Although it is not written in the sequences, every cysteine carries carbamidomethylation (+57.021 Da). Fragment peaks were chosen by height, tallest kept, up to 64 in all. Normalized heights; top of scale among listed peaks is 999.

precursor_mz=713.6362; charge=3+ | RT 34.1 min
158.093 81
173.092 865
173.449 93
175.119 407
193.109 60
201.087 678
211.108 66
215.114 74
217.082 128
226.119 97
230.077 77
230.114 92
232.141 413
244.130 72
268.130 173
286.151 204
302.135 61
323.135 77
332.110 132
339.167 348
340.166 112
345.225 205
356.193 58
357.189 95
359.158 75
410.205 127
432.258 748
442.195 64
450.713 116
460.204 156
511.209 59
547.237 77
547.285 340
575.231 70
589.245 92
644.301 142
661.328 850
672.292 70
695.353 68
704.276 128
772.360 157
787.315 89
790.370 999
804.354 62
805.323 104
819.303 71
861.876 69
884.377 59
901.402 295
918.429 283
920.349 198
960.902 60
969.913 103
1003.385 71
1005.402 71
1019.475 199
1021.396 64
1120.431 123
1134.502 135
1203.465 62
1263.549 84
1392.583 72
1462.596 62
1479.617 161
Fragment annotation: 175.119 -> y(1)+ +R | 232.141 -> y(2)+ +G | 345.225 -> y(3)+ +I | 432.258 -> y(4)+ +S | 547.285 -> y(5)+ +D | 661.328 -> y(6)+ +N | 790.370 -> y(7)+ +E | 918.429 -> y(8)+ +Q | 1019.475 -> y(9)+ +T | 1134.502 -> y(10)+ +D | 1263.549 -> y(11)+ +E | 1392.583 -> y(12)+ +E | 1479.617 -> y(13)+ +S | 861.876 -> y(15)++ +DK | 969.913 -> y(17)++ +TN(deam) | 201.087 -> b(2)+ +AE | 302.135 -> b(3)+ +T | 1005.402 -> b(9)+ | 1120.431 -> b(10)+ +D | 158.093 -> y(1)-NH3+ | 215.114 -> y(2)-NH3+ | 644.301 -> y(6)-NH3+ | 772.360 -> y(7)-H2O+ | 901.402 -> y(8)-NH3+ | 450.713 -> y(8)-H2O++ | 1462.596 -> y(13)-NH3+ | 960.902 -> y(17)-H2O++ | 1203.465 -> b(11)-H2O+ | 173.092 -> a(2)+ | 217.082 -> int TN(deam) | 230.077 -> int ND | 230.114 -> int TQ | 244.130 -> int DK | 332.110 -> int TN(deam)D | 359.158 -> int N(deam)DK | 460.204 -> int TN(deam)DK
Candidates, best first:
#1 AETN(deam)DKSEEDTQENDSIGR (confidence 99%)
Modifications: deamidation on N4; Molecular formula: C82H131N25O42; Theoretical neutral mass: 2137.8883 Da; Explained intensity: 75%; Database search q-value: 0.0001; Protein: Phosphoenolpyruvate-dependent sugar phosphotransferase system, EIIA 2 (fruA, D5RB98); Position in protein: 275-293; Taxon: Fusobacterium nucleatum

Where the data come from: Species of origin: Fusobacterium nucleatum subsp. nucleatum ATCC 23726. Sample details: strain: ATCC 23726; material: cells; genome: NZ_CP028109.1. The digestion used trypsin. Mass spectrometer Orbitrap Fusion, fragmentation HCD.